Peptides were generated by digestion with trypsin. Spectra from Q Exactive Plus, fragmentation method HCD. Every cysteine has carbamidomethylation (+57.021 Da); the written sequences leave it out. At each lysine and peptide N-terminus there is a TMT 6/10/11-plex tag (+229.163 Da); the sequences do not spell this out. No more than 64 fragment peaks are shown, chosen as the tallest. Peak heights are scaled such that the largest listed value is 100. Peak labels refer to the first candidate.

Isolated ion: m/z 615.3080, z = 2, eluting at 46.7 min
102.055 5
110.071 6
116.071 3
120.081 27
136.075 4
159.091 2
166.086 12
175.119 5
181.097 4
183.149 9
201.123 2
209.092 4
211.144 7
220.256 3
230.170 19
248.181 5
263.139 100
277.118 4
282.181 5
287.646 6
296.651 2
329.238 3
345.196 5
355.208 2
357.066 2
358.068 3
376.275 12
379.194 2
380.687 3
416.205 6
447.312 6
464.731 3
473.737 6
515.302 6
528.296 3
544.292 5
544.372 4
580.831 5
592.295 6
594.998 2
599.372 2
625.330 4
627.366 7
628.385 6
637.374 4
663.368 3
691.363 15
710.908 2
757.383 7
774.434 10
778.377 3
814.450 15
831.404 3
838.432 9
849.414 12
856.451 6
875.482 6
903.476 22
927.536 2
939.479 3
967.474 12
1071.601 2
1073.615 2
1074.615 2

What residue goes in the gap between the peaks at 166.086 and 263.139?
Observed difference: 97.053. Matching residue: proline (P). Residue mass: 97.053.

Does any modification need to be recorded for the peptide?
Yes, it is modified: oxidation on M1.

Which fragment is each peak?
263.139 → y2
120.081 → Imm-F
903.476 → b6-CH4SO
230.170 → intact tag
691.363 → b4
967.474 → b6
166.086 → y1
774.434 → b5-CH4SO
838.432 → b5
627.366 → b4-CH4SO
592.295 → b3
102.055 → Imm-E
663.368 → a4
939.479 → a6
528.296 → b3-CH4SO

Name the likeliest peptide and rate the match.
M[+15.9949]QSVFEPF
Confidence: very high

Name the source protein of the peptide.
Ornithine carbamoyltransferase (argF, A0ABX6NEA0), residues 232 to 239.

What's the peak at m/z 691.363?
The signal at m/z 691.363 corresponds to b4, namely the first 4 residues (MQSV), charge 1+.

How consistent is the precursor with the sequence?
The error is +1.1 ppm, given a calculated m/z of 615.3073.